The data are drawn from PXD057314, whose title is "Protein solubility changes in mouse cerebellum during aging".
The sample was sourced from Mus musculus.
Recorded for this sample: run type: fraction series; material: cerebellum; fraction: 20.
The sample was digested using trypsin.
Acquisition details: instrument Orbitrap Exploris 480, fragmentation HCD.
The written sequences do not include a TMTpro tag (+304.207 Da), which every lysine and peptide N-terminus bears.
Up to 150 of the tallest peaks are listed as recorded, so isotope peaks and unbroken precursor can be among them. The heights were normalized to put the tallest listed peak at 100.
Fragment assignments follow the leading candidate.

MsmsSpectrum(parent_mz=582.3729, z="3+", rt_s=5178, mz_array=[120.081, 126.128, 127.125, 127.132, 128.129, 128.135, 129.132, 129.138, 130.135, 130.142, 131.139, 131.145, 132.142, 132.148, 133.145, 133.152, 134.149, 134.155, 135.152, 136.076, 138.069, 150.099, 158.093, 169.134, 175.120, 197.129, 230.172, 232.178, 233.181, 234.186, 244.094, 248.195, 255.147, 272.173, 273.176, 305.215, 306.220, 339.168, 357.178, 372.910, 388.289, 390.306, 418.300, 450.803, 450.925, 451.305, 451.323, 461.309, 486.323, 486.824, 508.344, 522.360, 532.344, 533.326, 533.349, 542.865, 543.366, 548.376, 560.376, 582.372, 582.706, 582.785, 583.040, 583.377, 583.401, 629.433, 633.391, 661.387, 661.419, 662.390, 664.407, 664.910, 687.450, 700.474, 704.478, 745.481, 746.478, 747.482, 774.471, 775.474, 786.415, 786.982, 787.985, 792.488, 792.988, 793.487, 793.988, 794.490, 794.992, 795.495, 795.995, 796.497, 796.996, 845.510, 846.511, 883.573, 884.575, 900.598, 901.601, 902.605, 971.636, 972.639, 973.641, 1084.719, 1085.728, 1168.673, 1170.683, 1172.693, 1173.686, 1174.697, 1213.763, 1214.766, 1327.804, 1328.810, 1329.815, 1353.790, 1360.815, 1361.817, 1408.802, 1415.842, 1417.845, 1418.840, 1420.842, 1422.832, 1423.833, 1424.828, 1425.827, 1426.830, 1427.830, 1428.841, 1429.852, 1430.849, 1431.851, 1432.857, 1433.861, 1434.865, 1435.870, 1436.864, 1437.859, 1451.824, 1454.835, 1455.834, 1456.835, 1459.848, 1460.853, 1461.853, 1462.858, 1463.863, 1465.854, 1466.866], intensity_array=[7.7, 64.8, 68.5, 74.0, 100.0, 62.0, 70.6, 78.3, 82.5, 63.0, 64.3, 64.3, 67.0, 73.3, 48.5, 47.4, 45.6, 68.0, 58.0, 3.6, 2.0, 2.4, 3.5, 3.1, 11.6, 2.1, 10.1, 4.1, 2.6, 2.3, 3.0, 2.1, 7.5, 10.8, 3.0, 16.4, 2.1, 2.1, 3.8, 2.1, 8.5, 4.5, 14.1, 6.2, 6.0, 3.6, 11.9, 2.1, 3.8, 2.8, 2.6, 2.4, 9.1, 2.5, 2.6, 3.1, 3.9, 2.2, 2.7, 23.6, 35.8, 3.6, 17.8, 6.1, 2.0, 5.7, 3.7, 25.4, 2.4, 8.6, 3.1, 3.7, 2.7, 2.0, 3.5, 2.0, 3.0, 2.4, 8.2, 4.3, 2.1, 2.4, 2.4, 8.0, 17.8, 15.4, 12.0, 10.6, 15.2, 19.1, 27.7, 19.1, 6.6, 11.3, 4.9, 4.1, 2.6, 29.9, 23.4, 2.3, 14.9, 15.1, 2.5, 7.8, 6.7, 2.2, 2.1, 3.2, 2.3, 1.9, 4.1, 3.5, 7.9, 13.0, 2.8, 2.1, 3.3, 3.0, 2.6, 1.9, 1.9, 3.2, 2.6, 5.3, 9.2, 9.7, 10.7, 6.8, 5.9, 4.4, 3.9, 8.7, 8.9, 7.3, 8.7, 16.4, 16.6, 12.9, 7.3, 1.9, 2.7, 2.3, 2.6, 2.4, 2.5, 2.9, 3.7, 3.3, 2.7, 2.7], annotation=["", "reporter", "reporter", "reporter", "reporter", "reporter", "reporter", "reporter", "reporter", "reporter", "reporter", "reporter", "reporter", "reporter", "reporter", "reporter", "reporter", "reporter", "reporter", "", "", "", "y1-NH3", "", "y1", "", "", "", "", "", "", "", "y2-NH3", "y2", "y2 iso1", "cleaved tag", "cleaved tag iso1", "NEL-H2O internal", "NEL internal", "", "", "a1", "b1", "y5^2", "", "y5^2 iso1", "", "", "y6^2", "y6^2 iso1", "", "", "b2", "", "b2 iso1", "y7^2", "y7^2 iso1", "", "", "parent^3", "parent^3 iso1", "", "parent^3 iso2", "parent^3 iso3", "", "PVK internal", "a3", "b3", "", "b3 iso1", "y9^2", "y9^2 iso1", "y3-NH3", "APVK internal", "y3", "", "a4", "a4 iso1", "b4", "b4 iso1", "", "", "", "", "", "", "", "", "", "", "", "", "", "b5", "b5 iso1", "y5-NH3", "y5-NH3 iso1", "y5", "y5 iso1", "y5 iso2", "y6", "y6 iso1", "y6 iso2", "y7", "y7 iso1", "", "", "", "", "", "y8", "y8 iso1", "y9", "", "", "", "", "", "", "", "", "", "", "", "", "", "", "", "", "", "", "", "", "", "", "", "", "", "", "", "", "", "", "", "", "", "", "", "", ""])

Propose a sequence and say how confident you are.
LNELAPVKPR (confidence 0.99)

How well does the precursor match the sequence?
Against the calculated m/z of 582.3692, the error is +6.4 ppm.